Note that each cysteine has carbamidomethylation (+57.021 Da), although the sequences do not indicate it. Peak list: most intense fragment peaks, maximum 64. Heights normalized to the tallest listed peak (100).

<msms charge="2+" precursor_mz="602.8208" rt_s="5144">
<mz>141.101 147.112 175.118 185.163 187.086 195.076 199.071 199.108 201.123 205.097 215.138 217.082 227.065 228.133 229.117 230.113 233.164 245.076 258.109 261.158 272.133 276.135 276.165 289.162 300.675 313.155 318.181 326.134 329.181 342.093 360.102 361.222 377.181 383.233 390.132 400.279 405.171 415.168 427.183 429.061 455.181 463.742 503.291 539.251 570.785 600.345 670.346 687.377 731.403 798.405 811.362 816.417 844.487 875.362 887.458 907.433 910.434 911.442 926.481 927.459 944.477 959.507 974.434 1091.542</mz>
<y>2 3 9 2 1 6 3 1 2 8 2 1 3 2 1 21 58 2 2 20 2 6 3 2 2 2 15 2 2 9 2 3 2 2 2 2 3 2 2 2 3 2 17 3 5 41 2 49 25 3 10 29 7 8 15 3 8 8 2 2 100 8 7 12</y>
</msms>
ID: LFGAESPTLNR
ID confidence: 70%
Other contenders: IFGAESPTLNR (25%)
Peak identities, taking the likeliest candidate: [(175.118, "y1"), (199.071, "int(ES-H2O)"), (199.108, "int(PT)"), (205.097, "int(FG)"), (215.138, "int(TL)"), (217.082, "int(ES)"), (228.133, "int(LN)"), (233.164, "a2"), (258.109, "int(GAE)"), (261.158, "b2"), (272.133, "y2-NH3"), (276.135, "int(FGA)"), (289.162, "y2"), (300.675, "y5 2+"), (318.181, "b3"), (329.181, "int(TLN)"), (463.742, "y9-H2O 2+"), (503.291, "y4"), (600.345, "y5"), (670.346, "y6-NH3"), (687.377, "y6"), (798.405, "y7-H2O"), (816.417, "y7"), (887.458, "y8"), (927.459, "y9-NH3"), (944.477, "y9"), (1091.542, "y10")]

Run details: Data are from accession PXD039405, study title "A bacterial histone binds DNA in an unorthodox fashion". Digest: trypsin. Which fragmentation method? HCD.